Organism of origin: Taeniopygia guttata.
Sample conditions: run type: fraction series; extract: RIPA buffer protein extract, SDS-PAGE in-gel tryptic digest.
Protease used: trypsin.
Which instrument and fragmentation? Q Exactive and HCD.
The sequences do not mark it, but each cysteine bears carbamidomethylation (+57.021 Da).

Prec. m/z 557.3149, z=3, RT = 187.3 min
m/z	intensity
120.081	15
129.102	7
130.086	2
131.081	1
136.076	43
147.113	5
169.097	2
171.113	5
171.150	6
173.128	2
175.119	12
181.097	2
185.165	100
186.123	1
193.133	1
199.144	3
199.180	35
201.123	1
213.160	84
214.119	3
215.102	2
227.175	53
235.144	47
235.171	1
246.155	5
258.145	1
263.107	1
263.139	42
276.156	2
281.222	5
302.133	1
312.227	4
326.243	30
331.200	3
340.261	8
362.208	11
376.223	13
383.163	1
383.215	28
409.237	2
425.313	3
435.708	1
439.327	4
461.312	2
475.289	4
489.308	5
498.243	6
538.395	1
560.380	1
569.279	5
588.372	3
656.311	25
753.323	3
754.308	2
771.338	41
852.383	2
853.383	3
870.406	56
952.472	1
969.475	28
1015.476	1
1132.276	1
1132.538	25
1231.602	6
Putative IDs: {"VLLLVYVVDSADHAR": "99%"}
PTMs: none | Elemental formula: C76H124N20O22 | Protein: ARF like GTPase 9 (ARL9, A0A674GN91) | Organism: Taeniopygia guttata | Measured neutral mass: 1668.923 Da | Residues whose order the peaks leave open: V1-L2
Peak assignments: 136.08 imm Y | 171.15 int(VV-CO) | 175.12 y1 | 185.17 a2 | 199.14 int(VV) | 199.18 int(LL-CO) | 213.16 b2 | 215.10 int(VD) | 227.18 int(LL) | 235.14 int(VY-CO) | 246.16 y2 | 263.14 int(VY) | 302.13 int(VDS) | 326.24 b3 | 340.26 int(LLL) | 362.21 int(VYV) | 376.22 int(LVY) | 383.22 y3 | 435.71 y8++ | 439.33 b4 | 475.29 int(LVYV) | 489.31 int(LLVY) | 498.24 y4 | 538.40 b5 | 569.28 y5 | 656.31 y6 | 753.32 y7-H2O | 754.31 y7-NH3 | 771.34 y7 | 853.38 y8-NH3 | 870.41 y8 | 969.48 y9 | 1132.54 y10 | 1231.60 y11